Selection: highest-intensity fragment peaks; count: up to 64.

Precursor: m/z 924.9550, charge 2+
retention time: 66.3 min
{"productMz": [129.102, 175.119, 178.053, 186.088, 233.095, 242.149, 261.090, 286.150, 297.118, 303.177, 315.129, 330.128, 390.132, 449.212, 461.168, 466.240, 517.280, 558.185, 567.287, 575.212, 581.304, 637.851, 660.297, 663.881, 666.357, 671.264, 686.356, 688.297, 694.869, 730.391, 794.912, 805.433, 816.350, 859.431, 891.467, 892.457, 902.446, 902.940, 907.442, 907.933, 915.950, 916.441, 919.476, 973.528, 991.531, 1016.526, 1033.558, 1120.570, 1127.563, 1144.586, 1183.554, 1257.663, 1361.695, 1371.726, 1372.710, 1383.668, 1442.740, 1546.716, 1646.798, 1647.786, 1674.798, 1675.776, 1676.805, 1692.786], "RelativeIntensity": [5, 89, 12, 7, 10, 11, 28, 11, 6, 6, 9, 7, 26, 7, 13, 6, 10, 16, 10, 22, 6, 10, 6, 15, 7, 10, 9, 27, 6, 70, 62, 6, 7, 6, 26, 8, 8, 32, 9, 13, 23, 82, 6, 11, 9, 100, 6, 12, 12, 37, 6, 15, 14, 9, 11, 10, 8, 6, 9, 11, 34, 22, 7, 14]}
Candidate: MEEANIQPNRVTYQR
How sure: very high, 99%
Molecular formula: C77H125N25O26S
Monoisotopic mass: 1847.8948 Da
Precursor error: +0.3 ppm
Share of listed intensity explained: 77%
Bonds covered: 12 of 14
Protein match: Leucine-rich PPR motif-containing protein, mitochondrial (LRPPRC, P42704)
Residues: 188-202
Explained peaks: {"1016.526": "y8-NH3", "175.119": "y1", "916.441": "p-NH3++", "730.391": "y12++", "794.912": "y13++", "1144.586": "y9-NH3", "1674.798": "b14", "261.090": "b2", "688.297": "b6", "390.132": "b3", "915.950": "p-H2O++", "575.212": "b5", "558.185": "b5-NH3", "1257.663": "y10-NH3", "461.168": "b4", "242.149": "internal IQ", "286.150": "y2-NH3", "637.851": "y10++", "1383.668": "b12", "567.287": "y4", "233.095": "a2", "517.280": "y8++", "671.264": "b6-NH3", "686.356": "y11-NH3++", "315.129": "internal EAN", "1646.798": "a14", "1442.740": "y12-NH3", "330.128": "internal EEA", "816.350": "b7", "666.357": "y5", "186.088": "internal AN", "449.212": "y3-NH3", "581.304": "y9++", "660.297": "a6", "919.476": "y7-NH3", "1546.716": "b13", "1033.558": "y8", "1183.554": "b10", "466.240": "y3", "297.118": "internal EAN-H2O", "303.177": "y2", "859.431": "y14++", "694.869": "y11++", "805.433": "y6-NH3"}

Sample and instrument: The study covers Homo sapiens and Mus musculus. Digestion was done with trypsin. The experiment used Q Exactive as its mass spectrometer.